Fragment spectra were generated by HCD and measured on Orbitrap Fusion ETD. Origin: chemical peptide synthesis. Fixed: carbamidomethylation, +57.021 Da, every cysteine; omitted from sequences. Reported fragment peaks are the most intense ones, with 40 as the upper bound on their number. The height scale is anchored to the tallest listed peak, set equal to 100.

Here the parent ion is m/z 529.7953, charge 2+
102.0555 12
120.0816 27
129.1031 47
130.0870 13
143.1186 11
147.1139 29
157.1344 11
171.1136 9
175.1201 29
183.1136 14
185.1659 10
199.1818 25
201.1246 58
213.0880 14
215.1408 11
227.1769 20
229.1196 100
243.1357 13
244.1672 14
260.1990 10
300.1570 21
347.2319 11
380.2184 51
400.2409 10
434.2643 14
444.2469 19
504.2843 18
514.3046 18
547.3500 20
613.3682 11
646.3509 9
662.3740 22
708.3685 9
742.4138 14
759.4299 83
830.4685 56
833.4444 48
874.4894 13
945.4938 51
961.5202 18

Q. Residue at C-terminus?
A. Residue: lysine (K).

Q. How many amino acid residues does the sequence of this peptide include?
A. The peptide has 10 residues.

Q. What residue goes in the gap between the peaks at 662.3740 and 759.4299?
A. The interval measures 97.0559 and matches proline (P), residue mass 97.0528.

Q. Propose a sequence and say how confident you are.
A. IDAPDISSLK, probability 99%

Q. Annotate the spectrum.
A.
  129.1031 y1-H2O
  130.0870 y1-NH3
  147.1139 y1
  201.1246 a2
  213.0880 PD internal
  229.1196 b2
  260.1990 y2
  300.1570 b3
  347.2319 y3
  380.2184 y7²⁺
  434.2643 y4
  547.3500 y5
  662.3740 y6
  759.4299 y7
  830.4685 y8
  945.4938 y9